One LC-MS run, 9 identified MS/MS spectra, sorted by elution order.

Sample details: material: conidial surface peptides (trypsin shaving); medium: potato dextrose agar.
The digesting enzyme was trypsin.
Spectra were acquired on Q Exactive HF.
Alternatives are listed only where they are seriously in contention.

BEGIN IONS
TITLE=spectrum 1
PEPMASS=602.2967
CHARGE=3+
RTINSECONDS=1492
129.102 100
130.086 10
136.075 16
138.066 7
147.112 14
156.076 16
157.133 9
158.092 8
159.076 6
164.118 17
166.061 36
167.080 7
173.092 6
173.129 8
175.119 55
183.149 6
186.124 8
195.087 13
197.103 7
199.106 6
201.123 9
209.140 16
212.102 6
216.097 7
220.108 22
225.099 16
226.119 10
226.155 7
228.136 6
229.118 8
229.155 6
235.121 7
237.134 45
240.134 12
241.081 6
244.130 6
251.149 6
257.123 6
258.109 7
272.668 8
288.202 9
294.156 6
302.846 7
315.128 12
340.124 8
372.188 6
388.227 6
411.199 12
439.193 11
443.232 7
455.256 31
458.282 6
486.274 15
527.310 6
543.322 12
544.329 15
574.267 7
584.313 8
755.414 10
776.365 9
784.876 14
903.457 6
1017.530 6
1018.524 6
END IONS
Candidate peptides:
1. VHGTNSANDHLDRVNR	90%
Modified residues: none | Calculated monoisotopic mass: 1803.8725 Da | Bond coverage: 6 of 15 | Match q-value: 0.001
Assigned peaks: [(158.092, "y1-17"), (175.119, "y1"), (209.140, "a2"), (237.134, "b2"), (272.668, "y4^2+"), (294.156, "b3"), (388.227, "y3"), (455.256, "y7^2+"), (544.329, "y4"), (755.414, "y6-17"), (776.365, "y14-17^2+"), (784.876, "y14^2+")]

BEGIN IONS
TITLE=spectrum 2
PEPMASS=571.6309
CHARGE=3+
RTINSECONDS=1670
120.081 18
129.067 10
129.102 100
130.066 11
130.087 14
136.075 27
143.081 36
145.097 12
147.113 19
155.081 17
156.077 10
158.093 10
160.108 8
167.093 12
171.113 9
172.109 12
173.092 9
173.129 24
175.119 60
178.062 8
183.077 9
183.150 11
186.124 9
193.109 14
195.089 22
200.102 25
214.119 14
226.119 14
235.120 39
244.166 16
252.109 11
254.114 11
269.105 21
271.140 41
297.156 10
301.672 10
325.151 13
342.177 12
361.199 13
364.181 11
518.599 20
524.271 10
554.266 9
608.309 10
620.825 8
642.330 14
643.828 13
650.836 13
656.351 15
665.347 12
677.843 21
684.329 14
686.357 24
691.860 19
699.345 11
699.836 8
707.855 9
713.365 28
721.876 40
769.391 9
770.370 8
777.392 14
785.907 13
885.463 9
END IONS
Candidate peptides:
1. AAQAAAAAREAEAARER	90%
Modified residues: none | Calculated monoisotopic mass: 1711.8714 Da | Bond coverage: 6 of 16 | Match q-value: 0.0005
Assigned peaks: [(143.081, "b2"), (158.093, "y1-17"), (175.119, "y1"), (214.119, "int. AAA"), (254.114, "b3-17"), (271.140, "b3"), (301.672, "y5^2+"), (325.151, "b4-17"), (342.177, "b4"), (524.271, "y15^3+"), (608.309, "b8-18"), (642.330, "y12-17^2+"), (650.836, "y12^2+"), (677.843, "y13-17^2+"), (686.357, "y13^2+"), (713.365, "y6-18"), (721.876, "y14^2+"), (777.392, "y15-17^2+"), (785.907, "y15^2+")]

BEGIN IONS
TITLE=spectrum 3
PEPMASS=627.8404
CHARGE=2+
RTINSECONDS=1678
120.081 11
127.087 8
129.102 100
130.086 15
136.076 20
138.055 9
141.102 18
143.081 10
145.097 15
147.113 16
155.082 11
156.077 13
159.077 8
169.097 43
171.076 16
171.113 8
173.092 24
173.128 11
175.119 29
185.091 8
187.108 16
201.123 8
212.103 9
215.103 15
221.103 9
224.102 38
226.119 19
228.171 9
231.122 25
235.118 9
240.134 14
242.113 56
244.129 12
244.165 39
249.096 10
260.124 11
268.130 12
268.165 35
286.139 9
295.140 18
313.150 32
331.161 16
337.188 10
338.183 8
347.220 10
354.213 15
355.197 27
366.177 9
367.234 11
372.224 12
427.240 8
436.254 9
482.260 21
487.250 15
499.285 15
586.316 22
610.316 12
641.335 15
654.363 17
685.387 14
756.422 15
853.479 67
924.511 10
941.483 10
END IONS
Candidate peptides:
1. ASTAAPAVVDQPK	99%
Modified residues: none | Calculated monoisotopic mass: 1253.6616 Da | Bond coverage: 11 of 12 | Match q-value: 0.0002
Assigned peaks: [(129.102, "y1-18"), (130.086, "y1-17"), (147.113, "y1"), (159.077, "b2"), (226.119, "int. TAA-18"), (240.134, "int. AAP"), (242.113, "b3-18"), (244.129, "int. TAA"), (244.165, "y2"), (260.124, "b3"), (268.165, "int. PAV"), (313.150, "b4-18"), (331.161, "b4"), (354.213, "y3-18"), (355.197, "y3-17"), (367.234, "int. PAVV"), (372.224, "y3"), (427.240, "y8^2+"), (482.260, "int. PAVVD"), (487.250, "y4"), (586.316, "y5"), (610.316, "int. PAVVDQ"), (685.387, "y6"), (756.422, "y7"), (853.479, "y8"), (924.511, "y9")]

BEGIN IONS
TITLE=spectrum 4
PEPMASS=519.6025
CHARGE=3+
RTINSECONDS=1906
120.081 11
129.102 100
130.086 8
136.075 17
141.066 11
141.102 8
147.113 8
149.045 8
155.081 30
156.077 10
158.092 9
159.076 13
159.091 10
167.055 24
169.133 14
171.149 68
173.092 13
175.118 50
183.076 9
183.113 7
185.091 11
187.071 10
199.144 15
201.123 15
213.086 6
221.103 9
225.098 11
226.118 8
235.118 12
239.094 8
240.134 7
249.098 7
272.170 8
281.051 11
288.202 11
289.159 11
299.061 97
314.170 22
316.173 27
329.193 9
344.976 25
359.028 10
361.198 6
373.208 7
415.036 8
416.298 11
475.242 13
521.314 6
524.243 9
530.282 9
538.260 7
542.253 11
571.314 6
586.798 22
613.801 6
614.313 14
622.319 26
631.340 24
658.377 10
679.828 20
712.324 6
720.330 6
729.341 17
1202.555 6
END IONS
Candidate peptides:
1. VVDAPSNKDWRGGR	90%
Modified residues: none | Calculated monoisotopic mass: 1555.7855 Da | Bond coverage: 6 of 13 | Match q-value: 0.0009
Assigned peaks: [(158.092, "y1-17"), (159.091, "immonium W"), (171.149, "a2"), (175.118, "y1"), (199.144, "b2"), (289.159, "y3"), (314.170, "b3"), (316.173, "y5^2+"), (542.253, "int. PSNKD"), (586.798, "y10^2+"), (613.801, "y11-17^2+"), (614.313, "y5-17"), (622.319, "y11^2+"), (631.340, "y5"), (679.828, "y12^2+"), (729.341, "y6-17")]

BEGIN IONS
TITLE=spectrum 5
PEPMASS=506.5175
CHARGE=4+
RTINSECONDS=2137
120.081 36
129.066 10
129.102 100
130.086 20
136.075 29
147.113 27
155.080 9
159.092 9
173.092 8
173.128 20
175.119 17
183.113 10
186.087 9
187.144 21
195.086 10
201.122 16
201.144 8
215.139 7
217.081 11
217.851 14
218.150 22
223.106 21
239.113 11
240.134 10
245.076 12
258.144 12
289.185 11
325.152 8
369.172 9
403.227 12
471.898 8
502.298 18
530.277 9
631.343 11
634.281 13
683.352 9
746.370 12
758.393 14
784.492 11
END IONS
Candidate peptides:
1. KSGQFKKLDSSADEVNAAK	90%
Modified residues: none | Calculated monoisotopic mass: 2022.0382 Da | Bond coverage: 7 of 18 | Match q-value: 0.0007
Assigned peaks: [(120.081, "immonium F"), (129.102, "y1-18"), (130.086, "y1-17"), (147.113, "y1"), (201.122, "y2-17"), (218.150, "y2"), (289.185, "y3"), (403.227, "y4"), (502.298, "y5"), (530.277, "b5-18"), (631.343, "y6"), (746.370, "y7")]

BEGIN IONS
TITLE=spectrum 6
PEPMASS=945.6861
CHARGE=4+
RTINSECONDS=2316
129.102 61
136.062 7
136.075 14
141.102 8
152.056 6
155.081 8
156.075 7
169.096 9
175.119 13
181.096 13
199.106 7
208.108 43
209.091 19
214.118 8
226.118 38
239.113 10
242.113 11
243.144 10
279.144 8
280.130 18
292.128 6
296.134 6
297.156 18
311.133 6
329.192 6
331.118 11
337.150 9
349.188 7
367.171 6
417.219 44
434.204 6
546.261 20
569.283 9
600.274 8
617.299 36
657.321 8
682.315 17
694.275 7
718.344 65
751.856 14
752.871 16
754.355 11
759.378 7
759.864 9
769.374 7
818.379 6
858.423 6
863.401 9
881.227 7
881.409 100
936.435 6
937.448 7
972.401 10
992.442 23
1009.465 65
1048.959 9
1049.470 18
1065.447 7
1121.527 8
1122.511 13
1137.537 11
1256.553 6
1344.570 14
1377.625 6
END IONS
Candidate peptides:
1. QPAPGSSSYDKQDYRAEYAPSTENKQYTAEGQGR	90%
Modified residues: none | Calculated monoisotopic mass: 3778.7095 Da | Bond coverage: 10 of 33 | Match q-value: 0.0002
Assigned peaks: [(136.075, "immonium Y"), (141.102, "int. PA-28"), (155.081, "int. PG"), (169.096, "int. PA"), (175.119, "y1"), (208.108, "b2-18"), (209.091, "b2-17"), (226.118, "b2"), (242.113, "int. PGS"), (243.144, "int. NK"), (279.144, "b3-18"), (280.130, "b3-17"), (292.128, "int. QY"), (297.156, "b3"), (417.219, "y4"), (434.204, "b5-17"), (546.261, "y5"), (569.283, "y10^2+"), (600.274, "y6-17"), (617.299, "y6"), (657.321, "int. PSTENK"), (682.315, "y12-17^2+"), (718.344, "y7"), (863.401, "y8-18"), (881.409, "y8"), (972.401, "b10-18"), (992.442, "y9-17"), (1009.465, "y9"), (1048.959, "b19-18^2+"), (1049.470, "b19-18^2+ isotope"), (1256.553, "b23-17^2+"), (1344.570, "b13-17")]

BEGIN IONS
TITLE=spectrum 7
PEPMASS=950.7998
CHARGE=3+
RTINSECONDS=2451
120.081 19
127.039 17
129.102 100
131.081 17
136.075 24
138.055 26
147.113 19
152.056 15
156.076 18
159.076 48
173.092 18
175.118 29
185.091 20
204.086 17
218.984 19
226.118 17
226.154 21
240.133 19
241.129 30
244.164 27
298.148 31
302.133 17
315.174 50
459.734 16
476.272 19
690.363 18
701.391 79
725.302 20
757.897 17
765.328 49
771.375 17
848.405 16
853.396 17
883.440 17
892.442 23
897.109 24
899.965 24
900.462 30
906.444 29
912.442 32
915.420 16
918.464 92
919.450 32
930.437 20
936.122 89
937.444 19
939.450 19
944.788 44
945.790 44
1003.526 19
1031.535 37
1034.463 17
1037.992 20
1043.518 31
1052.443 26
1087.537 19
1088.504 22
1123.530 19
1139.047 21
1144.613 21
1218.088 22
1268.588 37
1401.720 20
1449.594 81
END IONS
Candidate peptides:
1. TGRTGTTTAAILTRPGGGETGESTRESAD	90%
Modified residues: none | Calculated monoisotopic mass: 2849.3751 Da | Bond coverage: 12 of 28 | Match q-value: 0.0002
Assigned peaks: [(131.081, "a2"), (159.076, "b2"), (173.092, "int. TA"), (298.148, "b3-17"), (315.174, "b3"), (459.734, "b10^2+"), (701.391, "b14^2+"), (725.302, "y15^2+"), (765.328, "y7"), (899.965, "b19^2+"), (900.462, "b10-18"), (918.464, "b10"), (944.788, "precursor-18^3+"), (1031.535, "b11"), (1037.992, "y21^2+"), (1043.518, "b22^2+"), (1052.443, "y10"), (1088.504, "y22^2+"), (1139.047, "y23^2+"), (1144.613, "b12"), (1218.088, "y25^2+"), (1268.588, "y26^2+"), (1449.594, "y15")]

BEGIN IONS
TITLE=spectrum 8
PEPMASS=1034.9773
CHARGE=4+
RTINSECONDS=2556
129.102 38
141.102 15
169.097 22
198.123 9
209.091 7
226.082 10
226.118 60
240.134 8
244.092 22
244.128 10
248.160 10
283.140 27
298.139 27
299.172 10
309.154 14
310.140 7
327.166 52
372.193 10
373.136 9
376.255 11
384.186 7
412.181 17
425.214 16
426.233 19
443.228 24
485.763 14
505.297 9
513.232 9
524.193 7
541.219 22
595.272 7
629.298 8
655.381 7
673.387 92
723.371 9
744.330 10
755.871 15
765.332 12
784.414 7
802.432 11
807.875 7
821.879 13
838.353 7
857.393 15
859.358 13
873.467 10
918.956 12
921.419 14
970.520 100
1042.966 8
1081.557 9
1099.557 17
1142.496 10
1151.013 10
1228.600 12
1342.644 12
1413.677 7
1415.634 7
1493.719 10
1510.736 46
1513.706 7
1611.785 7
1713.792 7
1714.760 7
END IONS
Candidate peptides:
1. AGDKAWDDERAAENLAQNESEPQTPANEEPAEPAEKTK	99%
Modified residues: none | Calculated monoisotopic mass: 4135.8843 Da | Bond coverage: 24 of 37 | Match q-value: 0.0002
Assigned peaks: [(129.102, "y1-18"), (141.102, "int. PA-28"), (169.097, "int. PA"), (198.123, "int. PQ-28"), (226.082, "b3-18"), (226.118, "int. PQ"), (244.092, "b3"), (244.128, "int. DK"), (248.160, "y2"), (283.140, "int. PAN"), (298.139, "int. EPA"), (299.172, "int. NLA"), (309.154, "int. PQT-18"), (327.166, "int. PQT"), (373.136, "int. NEE"), (376.255, "y3"), (384.186, "int. TPAN"), (412.181, "int. PANE"), (425.214, "b5-18"), (426.233, "int. PAEK"), (443.228, "b5"), (485.763, "y9^2+"), (505.297, "y4"), (595.272, "int. PAEPAE"), (629.298, "b6"), (655.381, "y6-18"), (673.387, "y6"), (744.330, "b7"), (755.871, "y14^2+"), (765.332, "b14^2+"), (784.414, "y7-18"), (802.432, "y7"), (821.879, "b15^2+"), (857.393, "b16^2+"), (859.358, "b8"), (873.467, "y8"), (918.956, "y17^2+"), (921.419, "b17^2+"), (970.520, "y9"), (1042.966, "b19^2+"), (1081.557, "y10-18"), (1099.557, "y10"), (1142.496, "b21-17^2+"), (1151.013, "b21^2+"), (1228.600, "y11"), (1342.644, "y12"), (1413.677, "y13"), (1493.719, "y14-17"), (1510.736, "y14"), (1611.785, "y15"), (1713.792, "b16")]

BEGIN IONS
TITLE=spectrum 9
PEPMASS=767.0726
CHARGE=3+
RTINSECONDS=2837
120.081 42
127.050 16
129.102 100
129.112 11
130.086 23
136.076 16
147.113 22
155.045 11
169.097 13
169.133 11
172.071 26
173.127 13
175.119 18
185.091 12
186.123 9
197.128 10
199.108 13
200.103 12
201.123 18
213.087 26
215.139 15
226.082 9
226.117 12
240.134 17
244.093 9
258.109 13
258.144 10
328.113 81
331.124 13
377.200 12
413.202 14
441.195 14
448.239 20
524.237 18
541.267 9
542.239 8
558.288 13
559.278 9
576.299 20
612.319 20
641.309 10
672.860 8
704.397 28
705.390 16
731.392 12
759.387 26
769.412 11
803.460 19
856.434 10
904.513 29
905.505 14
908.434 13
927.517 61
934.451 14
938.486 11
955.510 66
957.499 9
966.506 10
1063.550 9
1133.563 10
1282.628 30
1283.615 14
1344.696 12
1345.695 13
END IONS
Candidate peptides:
1. GNANVRFPVPDDITVKQATEK	99%
Modified residues: none | Calculated monoisotopic mass: 2298.1968 Da | Bond coverage: 13 of 20 | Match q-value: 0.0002
Assigned peaks: [(120.081, "immonium F"), (129.102, "y1-18"), (129.112, "immonium R"), (130.086, "y1-17"), (147.113, "y1"), (155.045, "b2-17"), (172.071, "b2"), (226.082, "b3-17"), (258.144, "y2-18"), (328.113, "int. PDD"), (377.200, "y3"), (441.195, "int. PDDI"), (448.239, "y4"), (524.237, "int. PVPDD"), (558.288, "y5-18"), (559.278, "y5-17"), (576.299, "y5"), (612.319, "b6"), (641.309, "int. PDDITV"), (672.860, "y12^2+"), (704.397, "y6"), (731.392, "a7"), (759.387, "b7"), (803.460, "y7"), (856.434, "b8"), (904.513, "y8"), (927.517, "a9"), (938.486, "b9-17"), (955.510, "b9"), (1282.628, "b12"), (1344.696, "y12"), (1345.695, "y12 isotope")]